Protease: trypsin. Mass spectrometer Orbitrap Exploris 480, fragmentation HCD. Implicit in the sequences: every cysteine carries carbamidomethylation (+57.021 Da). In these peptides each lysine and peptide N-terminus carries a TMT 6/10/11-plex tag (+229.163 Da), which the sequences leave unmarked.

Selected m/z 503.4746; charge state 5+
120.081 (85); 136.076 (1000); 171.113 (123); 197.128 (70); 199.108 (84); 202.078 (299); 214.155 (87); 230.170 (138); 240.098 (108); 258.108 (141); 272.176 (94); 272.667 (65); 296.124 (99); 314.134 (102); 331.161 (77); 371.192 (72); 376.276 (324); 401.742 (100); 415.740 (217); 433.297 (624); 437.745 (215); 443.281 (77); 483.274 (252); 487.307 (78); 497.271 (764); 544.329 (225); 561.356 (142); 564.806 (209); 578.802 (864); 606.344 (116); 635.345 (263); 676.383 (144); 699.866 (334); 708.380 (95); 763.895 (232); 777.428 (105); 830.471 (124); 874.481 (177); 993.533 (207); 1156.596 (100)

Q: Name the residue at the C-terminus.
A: Lysine, i.e. K.

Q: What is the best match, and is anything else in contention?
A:
- RFEPAYYIEQIPTDQGK [secure]

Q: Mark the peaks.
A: 376.276 -> y1, 433.297 -> y2, 561.356 -> y3, 676.383 -> y4, 777.428 -> y5, 874.481 -> y6, 437.745 -> y6++, 830.471 -> b5, 415.740 -> b5++, 993.533 -> b6, 497.271 -> b6++, 1156.596 -> b7, 578.802 -> b7++, 635.345 -> b8++, 699.866 -> b9++, 763.895 -> b10++, 544.329 -> y3-NH3, 272.667 -> y3-NH3++, 171.113 -> int. PT-CO, 199.108 -> int. PT, 240.098 -> int. EQ-H2O, 258.108 -> int. EQ, 296.124 -> int. PTD-H2O, 314.134 -> int. PTD, 371.192 -> int. IEQ, 120.081 -> imm. F, 136.076 -> imm. Y, 230.170 -> tag ion

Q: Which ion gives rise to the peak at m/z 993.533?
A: That's b6 at m/z 993.533, in other words the first 6 residues (RFEPAY), charge 1+.

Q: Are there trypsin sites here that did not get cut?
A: Yes; the enzyme missed 1, after R1.

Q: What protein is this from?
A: Tetratricopeptide repeat protein (EG352_14885, A0A4U8VMN8, Chryseobacterium indologenes), residues 578 to 594; number of other genes with the same peptide: 2.

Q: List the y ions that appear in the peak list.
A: y1, y2, y3, y4, y5 and y6.